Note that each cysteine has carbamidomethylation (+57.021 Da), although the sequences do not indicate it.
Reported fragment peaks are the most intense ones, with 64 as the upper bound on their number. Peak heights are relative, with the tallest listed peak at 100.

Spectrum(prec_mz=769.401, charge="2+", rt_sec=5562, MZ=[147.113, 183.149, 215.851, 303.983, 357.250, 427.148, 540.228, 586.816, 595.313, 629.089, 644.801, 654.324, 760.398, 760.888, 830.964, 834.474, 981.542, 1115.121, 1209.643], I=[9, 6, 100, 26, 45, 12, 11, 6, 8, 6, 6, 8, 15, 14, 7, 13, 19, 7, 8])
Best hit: QAEDLFSNYIPLK 90%
Modified residues: none
Formula: C71H108N16O22
Theoretical neutral mass: 1536.7824 Da
Matched intensity: 45%
Backbone bonds with an ion: 5 of 12
Protein: Proteasome activator complex subunit 2 (psme2, Q9PUC4)
Protein positions: 27-39
Taxon: Danio rerio
Neutral mass: 1536.787 Da
Order taken from the database: Q1-E3, D4-L5, S7-I10, P11-L12
Identified fragments:
147.113 → y1
357.250 → y3
427.148 → b4-NH3
540.228 → b5-NH3
760.398 → prec-H2O(2+)
760.888 → prec-NH3(2+)
834.474 → y7
981.542 → y8
1209.643 → y10

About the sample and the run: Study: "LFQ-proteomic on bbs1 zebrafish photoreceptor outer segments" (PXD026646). Taxon: Danio rerio. Sample details: material: photoreceptor outer segments (retina); genotype: bbs1 knockout; time: adult, 5 months; extract: sucrose gradient enriched outer segments. The sample was digested using trypsin. The mass spectrometer used was Q Exactive HF, with HCD as the fragmentation method.